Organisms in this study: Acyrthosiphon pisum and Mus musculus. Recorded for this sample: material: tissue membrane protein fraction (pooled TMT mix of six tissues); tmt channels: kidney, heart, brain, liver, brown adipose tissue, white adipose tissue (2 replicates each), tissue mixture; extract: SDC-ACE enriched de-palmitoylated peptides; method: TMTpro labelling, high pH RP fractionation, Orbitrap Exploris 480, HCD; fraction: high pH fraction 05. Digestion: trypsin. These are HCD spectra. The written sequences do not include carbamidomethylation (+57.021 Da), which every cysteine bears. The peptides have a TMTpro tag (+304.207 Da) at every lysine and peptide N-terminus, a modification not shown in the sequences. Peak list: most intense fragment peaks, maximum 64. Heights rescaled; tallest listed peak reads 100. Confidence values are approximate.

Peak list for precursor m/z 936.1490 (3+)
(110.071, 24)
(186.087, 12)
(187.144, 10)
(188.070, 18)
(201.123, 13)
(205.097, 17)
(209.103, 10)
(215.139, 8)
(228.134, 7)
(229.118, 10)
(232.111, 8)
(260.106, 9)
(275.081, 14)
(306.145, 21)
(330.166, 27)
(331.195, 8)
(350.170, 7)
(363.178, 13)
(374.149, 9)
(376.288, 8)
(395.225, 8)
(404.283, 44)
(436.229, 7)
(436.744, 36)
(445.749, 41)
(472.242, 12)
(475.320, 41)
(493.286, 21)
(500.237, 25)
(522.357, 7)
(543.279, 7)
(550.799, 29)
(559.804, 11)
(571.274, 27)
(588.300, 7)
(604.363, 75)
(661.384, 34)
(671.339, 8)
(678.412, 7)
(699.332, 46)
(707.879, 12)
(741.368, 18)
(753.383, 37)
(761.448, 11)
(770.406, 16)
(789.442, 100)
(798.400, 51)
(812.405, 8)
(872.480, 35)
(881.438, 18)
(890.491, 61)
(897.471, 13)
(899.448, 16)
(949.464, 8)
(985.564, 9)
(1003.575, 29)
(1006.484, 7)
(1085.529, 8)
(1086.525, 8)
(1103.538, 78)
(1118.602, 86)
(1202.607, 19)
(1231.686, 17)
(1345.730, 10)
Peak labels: 205.10 [y1]; 306.15 [y2]; 741.37 [y6]; 812.41 [y7]; 949.46 [y8]; 1006.48 [y9]; 1103.54 [y10]; 1202.61 [y11]; 404.28 [b1]; 475.32 [b2]; 604.36 [b3]; 661.38 [b4]; 789.44 [b5]; 890.49 [b6]; 1003.58 [b7]; 1118.60 [b8]; 1231.69 [b9]; 1345.73 [b10]; 1085.53 [y10-H2O]; 872.48 [b6-H2O]; 985.56 [b7-H2O]; 376.29 [a1]; 761.45 [a5]; 186.09 [int(GQ)]; 187.14 [int(TL-CO)]; 201.12 [int(VT)]; 209.10 [int(HA)]; 215.14 [int(TL)]; 228.13 [int(LN)]; 229.12 [int(LD)]; 232.11 [int(CV-CO)]; 260.11 [int(CV)]; 275.08 [int(NC)]; 330.17 [int(TLD)]; 363.18 [int(PGHA)]; 374.15 [int(NCV)]; 436.23 [int(HAQV)]; 500.24 [int(PGHAH)]; 571.27 [int(PGHAHA)]; 110.07 [immonium H]; 1086.53 [y10-H2O iso1]
Rank 1: VAEGQTLDLNCVVPGHAHAQVTW
Chance of being right: 0.99
PTMs: only the fixed ones | Source protein: Basement membrane-specific heparan sulfate proteoglycan core protein (Hspg2, Q05793) | Position in protein: 2063-2085 | Species: Mus musculus | Precursor neutral mass: 2805.425 Da | Specificity: one end was not made by the enzyme | Order taken from the database: C11-V12, H18-V21